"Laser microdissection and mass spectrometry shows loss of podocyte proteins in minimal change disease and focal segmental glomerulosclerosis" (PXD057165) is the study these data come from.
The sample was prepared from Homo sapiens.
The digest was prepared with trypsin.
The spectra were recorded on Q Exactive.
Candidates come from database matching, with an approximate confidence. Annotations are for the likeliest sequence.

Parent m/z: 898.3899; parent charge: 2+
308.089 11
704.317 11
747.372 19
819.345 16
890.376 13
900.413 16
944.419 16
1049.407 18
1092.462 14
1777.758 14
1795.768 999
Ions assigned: 704.317 y6 | 747.372 b6 | 819.345 y7 | 1049.407 y9 | 1092.462 b9 | 1795.768 prec
Proposed peptide: IAYQRN[+0.9840]DDDEEEAAR (confidence 0.50); another sequence or form (confidence 0.50)
Measured neutral mass: 1794.765 Da